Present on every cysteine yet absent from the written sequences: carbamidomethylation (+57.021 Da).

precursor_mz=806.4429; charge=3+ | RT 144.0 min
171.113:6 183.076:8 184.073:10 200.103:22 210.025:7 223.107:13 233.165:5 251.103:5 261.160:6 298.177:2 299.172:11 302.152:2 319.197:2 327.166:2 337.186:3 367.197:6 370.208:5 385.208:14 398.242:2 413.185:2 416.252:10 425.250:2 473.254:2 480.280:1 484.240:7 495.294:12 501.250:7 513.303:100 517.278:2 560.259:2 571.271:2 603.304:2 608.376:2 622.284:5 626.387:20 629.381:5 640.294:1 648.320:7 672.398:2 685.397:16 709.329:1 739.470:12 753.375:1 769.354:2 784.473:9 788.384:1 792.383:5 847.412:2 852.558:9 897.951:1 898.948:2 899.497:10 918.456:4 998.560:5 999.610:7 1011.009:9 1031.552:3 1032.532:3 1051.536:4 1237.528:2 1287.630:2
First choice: AQVAMFPLSGESSLFILLPPTAK, 99%
Modifications: none; Calculated monoisotopic mass: 2416.3076 Da; Error: -0.3 ppm; Bonds covered: 11 of 22; Protein's organism: Salmo salar; Residues whose order the peaks leave open: A1-Q2, P7-F15, T21-K23
Annotation: VA internal at 171.113 | b2-NH3 at 183.076 | b2 at 200.103 | LF-CO internal at 233.165 | LF internal at 261.160 | PLS internal at 298.177 | b3 at 299.172 | VAM internal at 302.152 | y3 at 319.197 | PPTA internal at 367.197 | b4 at 370.208 | y4-H2O at 398.242 | y4 at 416.252 | a5 at 473.254 | PLSGE internal at 484.240 | y5-H2O at 495.294 | b5 at 501.250 | y5 at 513.303 | PLSGES internal at 571.271 | y6-H2O at 608.376 | y6 at 626.387 | b6 at 648.320 | y7 at 739.470 | y8 at 852.558

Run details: Material from Salmo salar was analysed. The sample: material: blood plasma. Protease for the digest: trypsin. The mass spectrometer was Q Exactive.